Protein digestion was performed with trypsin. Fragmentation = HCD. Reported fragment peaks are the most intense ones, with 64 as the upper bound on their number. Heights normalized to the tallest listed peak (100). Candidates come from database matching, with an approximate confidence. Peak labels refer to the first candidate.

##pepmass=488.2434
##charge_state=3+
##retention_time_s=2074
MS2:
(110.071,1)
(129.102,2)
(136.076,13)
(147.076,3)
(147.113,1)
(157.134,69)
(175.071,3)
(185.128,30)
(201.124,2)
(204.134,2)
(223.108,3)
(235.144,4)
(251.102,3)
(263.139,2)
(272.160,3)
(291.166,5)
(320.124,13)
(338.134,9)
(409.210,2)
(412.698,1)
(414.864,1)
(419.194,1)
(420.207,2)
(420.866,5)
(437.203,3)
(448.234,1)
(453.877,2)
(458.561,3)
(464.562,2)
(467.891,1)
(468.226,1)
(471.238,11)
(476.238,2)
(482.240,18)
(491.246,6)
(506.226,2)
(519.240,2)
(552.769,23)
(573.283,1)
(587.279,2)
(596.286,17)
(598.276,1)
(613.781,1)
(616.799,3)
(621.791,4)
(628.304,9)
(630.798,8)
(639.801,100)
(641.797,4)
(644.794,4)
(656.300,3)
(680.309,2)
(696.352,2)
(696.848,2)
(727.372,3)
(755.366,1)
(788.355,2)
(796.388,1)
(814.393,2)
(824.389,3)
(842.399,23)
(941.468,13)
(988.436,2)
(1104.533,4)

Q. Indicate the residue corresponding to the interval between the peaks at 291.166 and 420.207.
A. Observed difference: 129.041. Matching residue: glutamate (E). Residue mass: 129.043.

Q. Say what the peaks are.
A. {"y12++": 639.801, "a2": 157.134, "b2": 185.128, "precursor-H2O+++": 482.240, "y11++": 596.286, "imm Y": 136.076, "y6": 628.304, "y12-H2O++": 630.798, "y5": 491.246, "y3": 291.166, "b12-NH3++": 621.791, "int(YV-CO)": 235.144, "y7": 727.372, "b3": 272.160, "y4": 420.207, "y2": 204.134, "y11-H2O++": 587.279, "y13+++": 464.562, "int(YV)": 263.139, "y1-H2O": 129.102, "int(LS)": 201.124, "y9-H2O++": 448.234, "y8-H2O": 796.388, "y1": 147.113, "imm H": 110.071}

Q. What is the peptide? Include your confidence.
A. ALSN(deam)YVSVHAESGK
Est. probability: 0.99